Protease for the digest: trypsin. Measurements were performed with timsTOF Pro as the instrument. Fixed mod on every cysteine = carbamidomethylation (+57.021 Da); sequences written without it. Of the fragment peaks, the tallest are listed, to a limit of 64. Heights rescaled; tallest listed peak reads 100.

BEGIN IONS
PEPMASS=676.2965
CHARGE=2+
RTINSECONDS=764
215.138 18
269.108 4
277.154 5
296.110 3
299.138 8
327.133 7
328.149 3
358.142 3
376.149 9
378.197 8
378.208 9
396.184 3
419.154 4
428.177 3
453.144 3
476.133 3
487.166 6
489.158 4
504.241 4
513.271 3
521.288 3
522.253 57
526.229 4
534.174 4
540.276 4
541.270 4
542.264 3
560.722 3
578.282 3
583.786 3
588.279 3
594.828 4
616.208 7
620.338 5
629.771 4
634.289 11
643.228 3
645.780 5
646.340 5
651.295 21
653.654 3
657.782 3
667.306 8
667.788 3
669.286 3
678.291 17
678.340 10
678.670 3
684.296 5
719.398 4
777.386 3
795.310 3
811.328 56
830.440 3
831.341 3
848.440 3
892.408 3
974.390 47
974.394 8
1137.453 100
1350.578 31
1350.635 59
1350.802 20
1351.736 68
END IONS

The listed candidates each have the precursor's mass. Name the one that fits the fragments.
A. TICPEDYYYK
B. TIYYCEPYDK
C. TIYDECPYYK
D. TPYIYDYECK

It's B: TIYYCEPYDK.

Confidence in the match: 0.99
Matched peaks: {"b2+": 215.138, "int. PYD": 376.149, "b3+": 378.197, "int. YCE": 453.144, "int. YYC": 487.166, "y4-H2O+": 504.241, "a4+": 513.271, "y4+": 522.253, "b4+": 541.270, "y8-NH3++": 560.722, "int. YYCE": 616.208, "y5+": 651.295, "p-NH3++": 667.788, "y6+": 811.328, "y7+": 974.394, "y8+": 1137.453}